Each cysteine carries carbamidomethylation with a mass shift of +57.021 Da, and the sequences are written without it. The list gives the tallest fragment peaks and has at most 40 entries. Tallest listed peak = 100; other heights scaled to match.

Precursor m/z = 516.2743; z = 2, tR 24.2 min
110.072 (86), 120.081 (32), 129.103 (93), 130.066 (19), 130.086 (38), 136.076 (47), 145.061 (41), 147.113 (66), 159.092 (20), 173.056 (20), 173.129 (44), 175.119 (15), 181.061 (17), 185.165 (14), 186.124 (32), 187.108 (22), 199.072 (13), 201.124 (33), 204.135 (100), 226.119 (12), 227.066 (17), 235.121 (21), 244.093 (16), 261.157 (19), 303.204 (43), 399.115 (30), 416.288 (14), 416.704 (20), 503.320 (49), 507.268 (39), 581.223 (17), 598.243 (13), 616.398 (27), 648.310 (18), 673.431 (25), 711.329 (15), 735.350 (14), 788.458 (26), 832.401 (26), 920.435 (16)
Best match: QDN(deam)GLSLVGK, very high
PTMs: deamidation on N3
Calculated monoisotopic mass: 1030.5295 Da
Error: +4.4 ppm
Bonds covered: 8 of 9
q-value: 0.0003
Observed mass: 1030.534 Da
Residues whose order the peaks leave open: Q1-D2
Marked peaks:
147.113	y1+
204.135	y2+
303.204	y3+
416.288	y4+
503.320	y5+
616.398	y6+
673.431	y7+
788.458	y8+
244.093	b2+
129.103	y1-H2O+
130.086	y1-NH3+
186.124	y2-H2O+
187.108	y2-NH3+
227.066	b2-NH3+
399.115	b4-NH3+
598.243	b6-H2O+
711.329	b7-H2O+
507.268	precursor-H2O++
145.061	internal-N(deam)G-CO
173.056	internal-N(deam)G
173.129	internal-LS-CO
201.124	internal-LS

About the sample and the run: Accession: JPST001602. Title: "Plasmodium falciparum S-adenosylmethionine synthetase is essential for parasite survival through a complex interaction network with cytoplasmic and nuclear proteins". Peptides were produced with trypsin as the protease. Tandem mass spectra were obtained by HCD.